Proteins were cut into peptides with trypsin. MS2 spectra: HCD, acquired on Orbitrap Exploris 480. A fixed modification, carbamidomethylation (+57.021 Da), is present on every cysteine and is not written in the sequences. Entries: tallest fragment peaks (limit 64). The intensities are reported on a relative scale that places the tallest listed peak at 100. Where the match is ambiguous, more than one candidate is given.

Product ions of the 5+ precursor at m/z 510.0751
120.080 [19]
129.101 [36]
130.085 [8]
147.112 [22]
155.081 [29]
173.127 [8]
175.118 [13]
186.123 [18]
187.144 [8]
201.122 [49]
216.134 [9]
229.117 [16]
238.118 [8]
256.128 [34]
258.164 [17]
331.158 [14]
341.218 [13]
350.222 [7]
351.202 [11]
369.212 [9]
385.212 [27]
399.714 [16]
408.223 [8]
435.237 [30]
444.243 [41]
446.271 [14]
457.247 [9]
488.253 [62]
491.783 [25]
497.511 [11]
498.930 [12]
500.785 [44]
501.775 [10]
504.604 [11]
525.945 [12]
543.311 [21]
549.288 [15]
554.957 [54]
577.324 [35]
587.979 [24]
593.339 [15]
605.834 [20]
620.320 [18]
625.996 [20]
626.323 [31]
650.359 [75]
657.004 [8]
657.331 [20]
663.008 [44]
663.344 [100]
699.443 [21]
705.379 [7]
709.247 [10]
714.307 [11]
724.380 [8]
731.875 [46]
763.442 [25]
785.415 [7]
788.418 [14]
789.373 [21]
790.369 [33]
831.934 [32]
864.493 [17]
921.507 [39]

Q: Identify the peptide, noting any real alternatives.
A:
* SKDIVQNVSLHDLDIANARPQGR (secure)

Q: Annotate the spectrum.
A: 663.344 [y12++], 488.253 [y13+++], 554.957 [y15+++], 731.875 [y13++], 444.243 [b4+], 831.934 [y15++], 435.237 [y8++], 491.783 [y9++], 587.979 [y16+++], 543.311 [b5+], 605.834 [y11++], 625.996 [y17+++], 399.714 [y7++], 549.288 [y10++], 788.418 [y14++], 331.158 [b3+], 341.218 [IVQ internal], 175.118 [y1+], 525.945 [y14+++], 216.134 [b2+], 457.247 [y4+], 785.415 [b7+]